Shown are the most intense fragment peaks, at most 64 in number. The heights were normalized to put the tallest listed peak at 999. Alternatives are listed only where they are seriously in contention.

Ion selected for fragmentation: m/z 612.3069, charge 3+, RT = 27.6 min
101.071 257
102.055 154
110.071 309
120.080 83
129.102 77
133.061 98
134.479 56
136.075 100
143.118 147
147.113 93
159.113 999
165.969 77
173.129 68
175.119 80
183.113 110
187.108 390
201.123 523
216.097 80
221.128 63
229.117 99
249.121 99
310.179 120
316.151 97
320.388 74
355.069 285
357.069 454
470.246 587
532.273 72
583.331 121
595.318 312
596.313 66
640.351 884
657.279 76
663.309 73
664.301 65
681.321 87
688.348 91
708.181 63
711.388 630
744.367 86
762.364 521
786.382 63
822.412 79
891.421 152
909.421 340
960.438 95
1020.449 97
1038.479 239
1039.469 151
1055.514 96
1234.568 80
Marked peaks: 101.071 imm. Q, 102.055 a1, 110.071 imm. H, 175.119 y1, 201.123 a2, 216.097 int(SQ), 229.117 b2, 310.179 b3-H2O, 470.246 y4, 583.331 y5, 640.351 y6, 663.309 b6-H2O, 681.321 b6, 711.388 y7, 822.412 y8-NH3, 891.421 b8-H2O, 909.421 b8, 1055.514 y10, 1234.568 b12-H2O
Suggested sequence: EVVDHTVESQAGIGHTR - 99%
Backbone bonds with an ion: 9 of 16 | Protein: Glutamine--fructose-6-phosphate aminotransferase [isomerizing] (glmS, A0AAP4DJH1) | Location: 56-72 | Residues the ladder does not order: E1-V2, V3-T6, S9-Q10, G14-T16
Another precursor seems to contribute: SVEFTEEQQK [z=2] - 147.113 y1, 187.108 b2, 316.151 b3, 532.273 y4, 762.364 y6, 1038.479 y8

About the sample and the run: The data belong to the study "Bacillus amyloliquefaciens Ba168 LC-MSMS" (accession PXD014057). Material from Bacillus amyloliquefaciens was analysed. Recorded for this sample: strain: Ba168 (CGMCC 6462); material: culture supernatant proteins; medium: inorganic nitrogen medium (glucose, ammonium sulfate); time: 72 h; extract: ammonium sulfate precipitate, tryptic digest. The digest was prepared with trypsin. Recorded on Q Exactive.